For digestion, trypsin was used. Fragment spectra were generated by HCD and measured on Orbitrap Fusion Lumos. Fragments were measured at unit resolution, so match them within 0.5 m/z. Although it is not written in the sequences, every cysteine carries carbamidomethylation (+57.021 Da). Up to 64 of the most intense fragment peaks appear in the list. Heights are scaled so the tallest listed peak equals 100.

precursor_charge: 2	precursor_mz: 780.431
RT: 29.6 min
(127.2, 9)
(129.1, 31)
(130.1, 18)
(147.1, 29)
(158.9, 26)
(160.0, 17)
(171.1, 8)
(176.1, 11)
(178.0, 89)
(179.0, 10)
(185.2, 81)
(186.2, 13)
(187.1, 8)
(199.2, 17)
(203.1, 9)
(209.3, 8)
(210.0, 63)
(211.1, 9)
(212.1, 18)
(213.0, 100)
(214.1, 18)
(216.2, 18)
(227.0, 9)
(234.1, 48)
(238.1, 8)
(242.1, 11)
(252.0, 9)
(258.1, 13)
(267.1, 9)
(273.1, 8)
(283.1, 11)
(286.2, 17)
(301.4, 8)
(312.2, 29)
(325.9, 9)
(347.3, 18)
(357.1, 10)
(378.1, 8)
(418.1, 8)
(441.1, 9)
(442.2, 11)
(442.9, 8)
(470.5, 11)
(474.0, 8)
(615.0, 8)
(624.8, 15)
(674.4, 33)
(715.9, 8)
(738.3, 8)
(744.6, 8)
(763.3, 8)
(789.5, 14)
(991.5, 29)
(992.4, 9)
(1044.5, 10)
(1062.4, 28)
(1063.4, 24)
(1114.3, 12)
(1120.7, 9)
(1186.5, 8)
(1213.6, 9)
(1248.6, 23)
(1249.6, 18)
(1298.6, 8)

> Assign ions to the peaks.
147.1 y1 +K; 234.1 y2 +S; 347.3 y3 +L; 418.1 y4 +A; 789.5 y7 +RQS; 991.5 y9 +SD; 1062.4 y10 +A; 1248.6 y11 +W; 624.8 y11++; 674.4 y12++ +V; 213.0 b2 +LV; 312.2 b3 +V; 1213.6 b11; 129.1 y1-H2O; 1044.5 y10-H2O; 185.2 a2; 1298.6 a12; 992.4 y9 isotope; 1063.4 y10 isotope; 1249.6 y11 isotope

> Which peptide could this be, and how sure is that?
LVVWASDRQSALSK
Match confidence: high, 99%

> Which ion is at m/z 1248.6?
The peak at m/z 1248.6 is y11: the last 11 residues (WASDRQSALSK), charge 1+.